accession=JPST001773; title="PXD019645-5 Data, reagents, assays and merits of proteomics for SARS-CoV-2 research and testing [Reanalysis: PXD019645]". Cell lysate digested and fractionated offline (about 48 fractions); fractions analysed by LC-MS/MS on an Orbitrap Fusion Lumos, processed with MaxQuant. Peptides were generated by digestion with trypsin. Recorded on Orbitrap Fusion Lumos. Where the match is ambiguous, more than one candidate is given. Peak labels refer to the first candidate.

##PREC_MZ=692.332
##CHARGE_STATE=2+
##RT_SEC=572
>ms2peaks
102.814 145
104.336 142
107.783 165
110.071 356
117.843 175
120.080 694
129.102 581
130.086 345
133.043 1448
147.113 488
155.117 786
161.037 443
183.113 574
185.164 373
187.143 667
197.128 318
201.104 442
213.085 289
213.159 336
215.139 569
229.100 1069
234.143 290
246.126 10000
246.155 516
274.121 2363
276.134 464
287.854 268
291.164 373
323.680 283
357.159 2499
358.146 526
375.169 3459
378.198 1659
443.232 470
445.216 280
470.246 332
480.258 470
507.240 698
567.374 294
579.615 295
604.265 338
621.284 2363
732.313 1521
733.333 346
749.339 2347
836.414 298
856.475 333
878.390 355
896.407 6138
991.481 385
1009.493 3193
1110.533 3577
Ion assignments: 147.11 -> y1, 234.14 -> y2, 291.16 -> y3, 378.20 -> y4, 507.24 -> y5, 621.28 -> y6, 749.34 -> y7, 896.41 -> y8, 1009.49 -> y9, 1110.53 -> y10, 274.12 -> b2, 375.17 -> b3, 129.10 -> y1-H2O, 130.09 -> y1-NH3, 732.31 -> y7-NH3, 878.39 -> y8-H2O, 991.48 -> y9-H2O, 357.16 -> b3-H2O, 470.25 -> b4-H2O, 133.04 -> a1, 246.13 -> a2, 187.14 -> int LT-CO, 197.13 -> int LT-H2O, 215.14 -> int LT, 276.13 -> int FQ, 120.08 -> immonium F
Best hit: C[Carbamidomethyl]LTLFQNESGSK (confidence 99%)
Chemical formula: C58H94N16O21S | Calculated monoisotopic mass: 1382.6500 Da | Matched intensity: 82% | Neutral mass: 1382.649 Da | Residues whose order the peaks leave open: C1-L2